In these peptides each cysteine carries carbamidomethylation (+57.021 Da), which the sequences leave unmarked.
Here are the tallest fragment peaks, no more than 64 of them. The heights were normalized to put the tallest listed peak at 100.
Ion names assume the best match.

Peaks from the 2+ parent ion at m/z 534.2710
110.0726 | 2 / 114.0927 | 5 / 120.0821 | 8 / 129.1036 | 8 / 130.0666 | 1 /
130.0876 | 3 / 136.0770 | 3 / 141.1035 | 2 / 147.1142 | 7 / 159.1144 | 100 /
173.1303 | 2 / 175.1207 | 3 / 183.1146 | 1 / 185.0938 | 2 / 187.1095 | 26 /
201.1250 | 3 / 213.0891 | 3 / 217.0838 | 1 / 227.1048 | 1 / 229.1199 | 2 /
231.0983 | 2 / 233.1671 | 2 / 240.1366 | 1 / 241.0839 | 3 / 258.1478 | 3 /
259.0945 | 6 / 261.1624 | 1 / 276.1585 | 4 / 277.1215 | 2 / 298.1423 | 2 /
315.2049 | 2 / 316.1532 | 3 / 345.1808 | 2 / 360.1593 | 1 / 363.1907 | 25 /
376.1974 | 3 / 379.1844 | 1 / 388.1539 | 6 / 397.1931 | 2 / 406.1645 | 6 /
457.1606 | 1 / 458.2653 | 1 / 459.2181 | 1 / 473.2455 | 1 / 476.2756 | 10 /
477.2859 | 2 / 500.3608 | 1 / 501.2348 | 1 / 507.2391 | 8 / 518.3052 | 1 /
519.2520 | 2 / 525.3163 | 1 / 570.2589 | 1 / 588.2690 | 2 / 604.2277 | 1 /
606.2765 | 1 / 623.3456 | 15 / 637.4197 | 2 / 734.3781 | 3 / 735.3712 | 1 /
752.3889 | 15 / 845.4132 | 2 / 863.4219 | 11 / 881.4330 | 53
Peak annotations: 147.11 y1 +K | 276.16 y2 +E | 363.19 y3 +S | 476.28 y4 +L | 623.35 y5 +F | 752.39 y6 +E | 881.43 y7 +E | 187.11 b2 +SV | 316.15 b3 +E | 129.10 y1-H2O | 130.09 y1-NH3 | 258.15 y2-H2O | 345.18 y3-H2O | 458.27 y4-H2O | 734.38 y6-H2O | 863.42 y7-H2O | 298.14 b3-H2O | 159.11 a2 | 173.13 internal LS-CO | 183.11 internal LS-H2O | 201.13 internal LS | 217.08 internal SE | 229.12 internal VE | 231.10 internal EE-CO | 233.17 internal FL-CO | 241.08 internal EE-H2O | 259.09 internal EE | 261.16 internal FL | 277.12 internal EF | 388.15 internal EEF-H2O | 406.16 internal EEF | 519.25 internal EEFL | 120.08 imm F
Match: SVEEFLSEK - almost certain
PTMs: none | Precursor mass error: +8.6 ppm | Bond coverage: 7 of 8 | Measured neutral mass: 1066.527 Da | Residues the ladder does not order: S1-V2

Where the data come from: The sample comes from Homo sapiens. These are HCD spectra.